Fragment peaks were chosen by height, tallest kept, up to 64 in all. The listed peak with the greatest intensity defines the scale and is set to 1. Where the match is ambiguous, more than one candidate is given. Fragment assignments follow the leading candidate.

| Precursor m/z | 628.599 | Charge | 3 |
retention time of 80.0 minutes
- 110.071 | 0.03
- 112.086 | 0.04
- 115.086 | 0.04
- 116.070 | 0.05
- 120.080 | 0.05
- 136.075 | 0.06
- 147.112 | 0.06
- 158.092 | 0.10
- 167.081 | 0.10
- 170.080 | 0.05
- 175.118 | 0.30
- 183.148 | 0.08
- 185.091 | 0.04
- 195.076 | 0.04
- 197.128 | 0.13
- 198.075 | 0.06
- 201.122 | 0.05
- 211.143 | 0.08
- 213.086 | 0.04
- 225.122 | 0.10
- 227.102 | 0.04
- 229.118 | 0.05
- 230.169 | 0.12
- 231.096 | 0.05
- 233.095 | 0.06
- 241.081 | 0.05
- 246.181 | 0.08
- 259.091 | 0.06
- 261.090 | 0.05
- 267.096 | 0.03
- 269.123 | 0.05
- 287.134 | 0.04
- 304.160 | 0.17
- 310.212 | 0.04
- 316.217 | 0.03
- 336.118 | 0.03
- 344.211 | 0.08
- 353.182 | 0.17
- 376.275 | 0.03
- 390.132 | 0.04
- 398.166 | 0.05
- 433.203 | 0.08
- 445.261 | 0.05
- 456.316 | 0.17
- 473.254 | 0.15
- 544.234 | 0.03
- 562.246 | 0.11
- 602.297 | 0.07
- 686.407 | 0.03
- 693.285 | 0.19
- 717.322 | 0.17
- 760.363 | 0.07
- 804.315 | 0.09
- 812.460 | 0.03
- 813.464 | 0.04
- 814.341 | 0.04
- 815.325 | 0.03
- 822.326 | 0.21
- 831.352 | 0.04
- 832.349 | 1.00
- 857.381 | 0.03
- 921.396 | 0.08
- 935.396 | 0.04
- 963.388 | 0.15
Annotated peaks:
* 175.118 = y1 +R
* 304.160 = y2 +E
* 433.203 = y3 +E
* 562.246 = y4 +E
* 693.285 = y5 +M
* 822.326 = y6 +E
* 921.396 = y7 +V
* 344.211 = b1 +[+229.1629]-N
* 473.254 = b2 +E
* 602.297 = b3 +E
* 717.322 = b4 +D
* 832.349 = b5 +D
* 963.388 = b6 +M
* 158.092 = y1-NH3
* 287.134 = y2-NH3
* 544.234 = y4-H2O
* 804.315 = y6-H2O
* 814.341 = b5-H2O
* 815.325 = b5-NH3
* 316.217 = a1
* 445.261 = a2
* 935.396 = a6
* 201.122 = internal VE-CO
* 229.118 = internal VE
* 231.096 = internal EE-CO
* 233.095 = internal EM-CO
* 241.081 = internal EE-H2O
* 259.091 = internal EE
* 261.090 = internal EM
* 390.132 = internal EME
* 112.086 = immonium R-NH3
* 230.169 = intact tag
Peptide call: [+229.1629]-NEEDDMVEMEEER
Confidence: high
Other contenders: n/a
Modified residues: a TMT 6/10/11-plex tag on the N-terminus; Calculated mass: 1882.7764 Da; Explained intensity: 66%; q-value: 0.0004; Species: Homo sapiens; Order not fixed by the main ion series: none

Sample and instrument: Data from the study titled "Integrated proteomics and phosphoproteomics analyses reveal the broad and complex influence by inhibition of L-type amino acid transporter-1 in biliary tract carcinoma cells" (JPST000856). Sample from Homo sapiens. Sample details: strain: KKU-100; material: biliary tract cancer cells; extract: whole proteome. Protease used: trypsin. Recorded on Q Exactive.